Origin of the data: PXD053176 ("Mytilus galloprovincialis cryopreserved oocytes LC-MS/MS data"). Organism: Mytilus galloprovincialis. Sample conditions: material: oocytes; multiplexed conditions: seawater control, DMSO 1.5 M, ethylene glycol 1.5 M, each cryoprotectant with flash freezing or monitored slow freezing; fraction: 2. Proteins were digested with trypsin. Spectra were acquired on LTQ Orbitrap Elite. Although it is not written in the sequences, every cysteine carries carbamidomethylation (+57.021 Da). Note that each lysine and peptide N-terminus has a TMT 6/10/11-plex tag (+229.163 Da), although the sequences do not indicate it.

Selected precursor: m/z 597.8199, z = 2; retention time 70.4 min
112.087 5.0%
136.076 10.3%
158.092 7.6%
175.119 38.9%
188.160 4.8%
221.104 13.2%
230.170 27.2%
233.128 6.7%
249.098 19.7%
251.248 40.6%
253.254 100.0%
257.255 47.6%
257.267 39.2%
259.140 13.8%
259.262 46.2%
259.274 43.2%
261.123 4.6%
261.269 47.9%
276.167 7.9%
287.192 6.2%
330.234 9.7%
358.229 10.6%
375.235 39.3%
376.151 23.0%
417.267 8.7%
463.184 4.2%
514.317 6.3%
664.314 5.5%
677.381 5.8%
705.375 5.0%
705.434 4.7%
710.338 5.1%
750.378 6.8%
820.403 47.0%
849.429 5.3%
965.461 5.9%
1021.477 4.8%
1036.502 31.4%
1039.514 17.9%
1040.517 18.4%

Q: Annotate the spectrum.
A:
175.119: y_1 +R
276.167: y_2 +T
375.235: y_3 +V
750.378: y_6 +PYD
287.192: b_1 +G
358.229: b_2 +A
705.375: b_5 +SPY
820.403: b_6 +D
158.092: y_1-NH3
259.140: y_2-NH3
330.234: a_2
417.267: a_3
677.381: a_5
376.151: int PYD
463.184: int SPYD
112.087: imm. R-NH3
136.076: imm. Y
230.170: whole tag

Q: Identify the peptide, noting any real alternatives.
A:
1. GASPYDVTR, secure